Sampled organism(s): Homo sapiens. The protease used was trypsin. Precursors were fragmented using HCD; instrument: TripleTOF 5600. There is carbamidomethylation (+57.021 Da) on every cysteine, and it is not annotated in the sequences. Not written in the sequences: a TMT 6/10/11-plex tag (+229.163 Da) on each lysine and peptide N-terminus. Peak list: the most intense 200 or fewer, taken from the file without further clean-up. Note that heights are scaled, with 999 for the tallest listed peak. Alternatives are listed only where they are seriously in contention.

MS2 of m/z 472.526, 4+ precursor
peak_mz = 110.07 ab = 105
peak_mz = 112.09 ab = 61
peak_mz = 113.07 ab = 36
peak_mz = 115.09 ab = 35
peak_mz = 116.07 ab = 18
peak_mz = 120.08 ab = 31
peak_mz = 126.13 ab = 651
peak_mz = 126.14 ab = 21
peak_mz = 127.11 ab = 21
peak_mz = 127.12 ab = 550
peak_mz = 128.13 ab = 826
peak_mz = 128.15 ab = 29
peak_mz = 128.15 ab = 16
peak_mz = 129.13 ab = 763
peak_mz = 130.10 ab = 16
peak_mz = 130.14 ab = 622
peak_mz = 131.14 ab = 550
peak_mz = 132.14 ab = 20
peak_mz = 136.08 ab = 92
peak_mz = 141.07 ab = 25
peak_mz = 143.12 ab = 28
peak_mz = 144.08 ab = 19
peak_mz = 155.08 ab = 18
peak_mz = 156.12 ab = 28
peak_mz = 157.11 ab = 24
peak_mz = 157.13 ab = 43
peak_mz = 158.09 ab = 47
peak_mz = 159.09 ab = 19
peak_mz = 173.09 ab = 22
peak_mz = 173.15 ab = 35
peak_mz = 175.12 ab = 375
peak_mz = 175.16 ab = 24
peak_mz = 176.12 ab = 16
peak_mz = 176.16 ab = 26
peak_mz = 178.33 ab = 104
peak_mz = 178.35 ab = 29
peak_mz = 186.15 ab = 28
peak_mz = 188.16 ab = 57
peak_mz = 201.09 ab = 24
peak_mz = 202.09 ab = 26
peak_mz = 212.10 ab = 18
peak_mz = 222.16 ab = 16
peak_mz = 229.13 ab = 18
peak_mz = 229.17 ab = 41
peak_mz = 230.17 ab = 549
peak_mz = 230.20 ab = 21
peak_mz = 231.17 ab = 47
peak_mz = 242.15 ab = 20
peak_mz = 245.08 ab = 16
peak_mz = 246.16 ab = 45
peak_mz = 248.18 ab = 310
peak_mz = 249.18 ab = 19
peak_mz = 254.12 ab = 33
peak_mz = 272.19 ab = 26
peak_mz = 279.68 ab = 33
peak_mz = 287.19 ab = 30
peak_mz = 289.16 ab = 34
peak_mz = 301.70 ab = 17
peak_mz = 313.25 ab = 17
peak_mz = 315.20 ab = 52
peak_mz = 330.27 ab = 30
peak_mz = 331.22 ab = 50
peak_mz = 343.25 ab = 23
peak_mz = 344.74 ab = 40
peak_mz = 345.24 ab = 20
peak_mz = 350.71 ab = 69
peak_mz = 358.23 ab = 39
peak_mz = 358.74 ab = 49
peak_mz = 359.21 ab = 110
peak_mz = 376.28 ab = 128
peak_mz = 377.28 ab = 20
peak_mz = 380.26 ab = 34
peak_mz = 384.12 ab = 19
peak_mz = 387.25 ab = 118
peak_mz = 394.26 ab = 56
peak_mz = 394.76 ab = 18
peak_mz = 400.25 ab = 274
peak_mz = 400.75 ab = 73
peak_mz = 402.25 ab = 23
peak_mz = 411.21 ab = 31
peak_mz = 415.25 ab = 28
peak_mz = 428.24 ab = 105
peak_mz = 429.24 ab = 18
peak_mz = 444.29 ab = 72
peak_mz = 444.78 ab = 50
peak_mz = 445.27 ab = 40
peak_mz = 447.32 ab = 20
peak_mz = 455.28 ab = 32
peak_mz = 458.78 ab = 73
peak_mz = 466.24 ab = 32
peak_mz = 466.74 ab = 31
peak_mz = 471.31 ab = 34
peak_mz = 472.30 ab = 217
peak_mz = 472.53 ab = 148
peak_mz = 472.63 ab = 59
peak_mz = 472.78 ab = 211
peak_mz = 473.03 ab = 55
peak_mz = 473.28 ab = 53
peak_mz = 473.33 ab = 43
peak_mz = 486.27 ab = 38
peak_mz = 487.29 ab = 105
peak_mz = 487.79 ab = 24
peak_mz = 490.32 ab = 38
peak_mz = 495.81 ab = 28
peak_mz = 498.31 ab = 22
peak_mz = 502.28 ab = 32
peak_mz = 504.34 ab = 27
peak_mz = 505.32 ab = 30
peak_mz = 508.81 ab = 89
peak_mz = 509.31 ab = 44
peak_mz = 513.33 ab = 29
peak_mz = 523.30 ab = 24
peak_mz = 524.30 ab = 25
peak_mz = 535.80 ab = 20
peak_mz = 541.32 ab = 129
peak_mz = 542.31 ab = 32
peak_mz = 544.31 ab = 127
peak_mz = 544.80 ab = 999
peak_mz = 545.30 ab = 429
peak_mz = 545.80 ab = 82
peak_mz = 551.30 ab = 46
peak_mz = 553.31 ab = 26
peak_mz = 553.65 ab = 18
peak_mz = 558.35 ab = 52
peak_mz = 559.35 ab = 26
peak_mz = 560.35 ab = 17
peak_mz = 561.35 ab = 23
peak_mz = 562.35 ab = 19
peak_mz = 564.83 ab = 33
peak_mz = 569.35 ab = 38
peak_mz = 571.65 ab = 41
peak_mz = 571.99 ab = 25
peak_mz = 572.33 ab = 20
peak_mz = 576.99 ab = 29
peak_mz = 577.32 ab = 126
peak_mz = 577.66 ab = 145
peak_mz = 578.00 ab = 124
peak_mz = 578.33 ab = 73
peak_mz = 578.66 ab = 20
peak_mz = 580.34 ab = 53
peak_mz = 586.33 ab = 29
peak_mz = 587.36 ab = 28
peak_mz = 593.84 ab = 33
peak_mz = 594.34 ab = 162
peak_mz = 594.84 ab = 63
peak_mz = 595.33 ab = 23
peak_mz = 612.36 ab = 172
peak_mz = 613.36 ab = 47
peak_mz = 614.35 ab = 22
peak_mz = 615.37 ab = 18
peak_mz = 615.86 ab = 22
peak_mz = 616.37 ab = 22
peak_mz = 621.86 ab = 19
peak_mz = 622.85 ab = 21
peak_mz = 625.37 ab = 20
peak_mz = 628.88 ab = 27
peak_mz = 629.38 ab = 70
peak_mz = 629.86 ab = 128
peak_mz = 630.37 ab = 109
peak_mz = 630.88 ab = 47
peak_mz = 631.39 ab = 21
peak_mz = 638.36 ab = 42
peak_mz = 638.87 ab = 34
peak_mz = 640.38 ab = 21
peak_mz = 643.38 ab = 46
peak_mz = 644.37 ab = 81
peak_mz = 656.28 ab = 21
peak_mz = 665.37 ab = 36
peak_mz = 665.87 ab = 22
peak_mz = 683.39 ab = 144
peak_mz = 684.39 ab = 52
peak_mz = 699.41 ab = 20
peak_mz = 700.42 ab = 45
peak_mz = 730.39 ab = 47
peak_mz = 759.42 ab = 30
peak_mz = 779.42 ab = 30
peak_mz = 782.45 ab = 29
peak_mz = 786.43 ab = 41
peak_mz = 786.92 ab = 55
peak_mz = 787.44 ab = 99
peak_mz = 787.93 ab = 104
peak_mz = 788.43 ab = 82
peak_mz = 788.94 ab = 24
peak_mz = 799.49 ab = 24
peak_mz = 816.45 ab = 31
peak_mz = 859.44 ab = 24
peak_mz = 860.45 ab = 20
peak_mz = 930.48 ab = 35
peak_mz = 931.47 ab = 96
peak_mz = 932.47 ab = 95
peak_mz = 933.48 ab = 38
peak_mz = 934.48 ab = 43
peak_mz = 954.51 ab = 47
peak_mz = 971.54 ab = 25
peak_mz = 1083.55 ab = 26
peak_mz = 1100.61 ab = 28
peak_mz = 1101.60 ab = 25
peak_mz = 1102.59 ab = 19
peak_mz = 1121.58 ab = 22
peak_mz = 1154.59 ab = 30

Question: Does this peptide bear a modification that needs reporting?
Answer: No.

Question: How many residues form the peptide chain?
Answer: Peptide length = 13 residues.

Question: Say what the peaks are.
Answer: 544.80: b6²⁺; 128.13: tag reporter; 129.13: tag reporter; 126.13: tag reporter; 130.14: tag reporter; 127.12: tag reporter; 131.14: tag reporter; 230.17: intact tag; 545.30: b6²⁺ isotope; 175.12: y1; 400.25: y7²⁺; 472.78: parent⁴⁺ isotope; 612.36: y5-NH3; 594.34: b7²⁺; 472.53: parent⁴⁺; 683.39: y6-NH3; 541.32: y4-NH3; 629.86: b8²⁺; 359.21: b1; 428.24: y3-NH3; 487.29: b5²⁺; 545.80: b6²⁺ 2nd isotope; 400.75: y7²⁺ isotope; 458.78: b4²⁺; 629.38: y5; 350.71: y6²⁺; 594.84: b7²⁺ isotope; 112.09: immonium R-NH3; 394.26: b3²⁺; 473.03: parent⁴⁺ 2nd isotope; 473.28: parent⁴⁺ 3rd isotope; 558.35: y4; 684.39: y6-NH3 isotope; 315.20: y5²⁺; 331.22: y2; 358.74: b2²⁺; 231.17: intact tag isotope; 613.36: y5-NH3 isotope; 954.51: y9-NH3; 158.09: y1-NH3; 700.42: y6; 571.65: b12³⁺; 445.27: y3; 486.27: y9²⁺; 665.37: b9²⁺; 279.68: y4²⁺; 1154.59: y11-NH3; 782.45: y7-NH3; 559.35: y4 isotope; 1083.55: y10-NH3; 571.99: b12³⁺ isotope; 971.54: y9; 201.09: internal-AE; 487.79: b5²⁺ isotope; 799.49: y7; 157.11: y1-H2O; 665.87: b9²⁺ isotope; 173.09: internal-AE-CO; 535.80: b6-H2O²⁺; 242.15: internal-VAA; 132.14: tag reporter isotope; 615.37: internal-KAEG; 429.24: y3-NH3 isotope; 394.76: b3²⁺ isotope; 560.35: y4 2nd isotope; 176.12: y1 isotope

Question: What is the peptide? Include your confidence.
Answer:
1) EKAEGDVAALNRR (prob. 99%)